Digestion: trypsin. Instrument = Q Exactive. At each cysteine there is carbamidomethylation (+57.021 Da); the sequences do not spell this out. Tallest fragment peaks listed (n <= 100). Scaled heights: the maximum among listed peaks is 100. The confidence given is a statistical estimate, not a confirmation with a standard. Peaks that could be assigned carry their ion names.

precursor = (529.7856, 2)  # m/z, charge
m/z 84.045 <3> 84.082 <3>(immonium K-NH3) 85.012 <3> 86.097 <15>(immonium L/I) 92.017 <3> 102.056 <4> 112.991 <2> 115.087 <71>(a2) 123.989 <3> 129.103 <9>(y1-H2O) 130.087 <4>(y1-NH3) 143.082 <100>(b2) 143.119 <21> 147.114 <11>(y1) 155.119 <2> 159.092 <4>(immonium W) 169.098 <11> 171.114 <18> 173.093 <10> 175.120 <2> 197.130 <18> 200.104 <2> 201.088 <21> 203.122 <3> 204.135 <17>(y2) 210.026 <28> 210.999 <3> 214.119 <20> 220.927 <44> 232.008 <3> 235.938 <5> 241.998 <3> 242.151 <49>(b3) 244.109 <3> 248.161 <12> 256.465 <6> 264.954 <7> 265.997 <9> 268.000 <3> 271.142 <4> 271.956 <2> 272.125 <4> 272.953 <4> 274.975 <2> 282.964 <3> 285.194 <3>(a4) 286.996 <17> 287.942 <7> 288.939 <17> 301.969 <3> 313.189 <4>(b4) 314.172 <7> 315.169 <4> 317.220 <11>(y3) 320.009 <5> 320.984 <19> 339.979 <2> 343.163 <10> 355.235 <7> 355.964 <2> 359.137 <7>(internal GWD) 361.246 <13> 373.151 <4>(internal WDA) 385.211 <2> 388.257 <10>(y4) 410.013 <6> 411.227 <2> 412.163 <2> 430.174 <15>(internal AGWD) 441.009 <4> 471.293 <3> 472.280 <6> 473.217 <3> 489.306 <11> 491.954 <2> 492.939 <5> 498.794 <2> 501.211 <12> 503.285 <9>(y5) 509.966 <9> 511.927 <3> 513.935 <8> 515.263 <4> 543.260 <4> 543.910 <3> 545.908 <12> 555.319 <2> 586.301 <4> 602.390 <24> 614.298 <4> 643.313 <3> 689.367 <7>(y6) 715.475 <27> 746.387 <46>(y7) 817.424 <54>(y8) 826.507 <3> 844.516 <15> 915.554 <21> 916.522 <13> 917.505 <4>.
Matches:
  AAVAGWDAIGK: secure
PTMs: none
Chemical formula: C48H75N13O14
Monoisotopic mass: 1057.5556 Da
Error: +0.9 ppm
Matched intensity: 42%
Bonds covered: 9 of 10
Likely co-fragmented peptide: AAAEILQLTK (2+), giving 214.119 b3; 248.161 y2; 343.163 b4; 361.246 y3; 489.306 y4; 602.390 y5; 715.475 y6; 844.516 y7; 915.554 y8